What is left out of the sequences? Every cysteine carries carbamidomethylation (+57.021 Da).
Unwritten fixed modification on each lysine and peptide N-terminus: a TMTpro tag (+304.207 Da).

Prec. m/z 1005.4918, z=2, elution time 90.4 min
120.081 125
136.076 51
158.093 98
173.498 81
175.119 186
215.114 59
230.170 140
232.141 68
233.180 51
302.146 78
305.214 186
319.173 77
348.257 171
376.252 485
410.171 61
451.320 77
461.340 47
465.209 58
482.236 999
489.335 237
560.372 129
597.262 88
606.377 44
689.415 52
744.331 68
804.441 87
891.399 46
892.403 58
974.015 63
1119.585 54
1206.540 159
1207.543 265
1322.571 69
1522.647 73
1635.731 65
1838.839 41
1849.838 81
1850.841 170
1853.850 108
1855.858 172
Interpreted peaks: F immonium = 120.081; Y immonium = 136.076; y1-NH3 = 158.093; y1 = 175.119; y2-NH3 = 215.114; y2 = 232.141; y3-NH3 = 302.146; tag ion = 305.214; y3 = 319.173; a1 = 348.257; b1 = 376.252; int FFD = 410.171; a2 = 461.340; y4-NH3 = 465.209; y4 = 482.236; b2 = 489.335; b3 = 560.372; y5 = 597.262; b4 = 689.415; y6 = 744.331; b5 = 804.441; y7 = 891.399; b8 = 1119.585; y10 = 1206.540
Ranking:
1. ALAEDSDIFFDYSGR (prob. 0.99)
Molecular formula: C84[13C]7H133N19[15N]2O30; Theoretical neutral mass: 2008.9703 Da; Error: -0.6 ppm; Share of listed intensity explained: 70%; Cleavages seen: 12 of 14; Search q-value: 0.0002; Order not shown by the fragments: S6-I8

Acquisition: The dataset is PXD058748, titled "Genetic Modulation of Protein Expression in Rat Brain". Material from Rattus norvegicus was analysed. Recorded for this sample: material: whole brain. The digest was prepared with trypsin. Instrument = Orbitrap Fusion; fragmentation = HCD.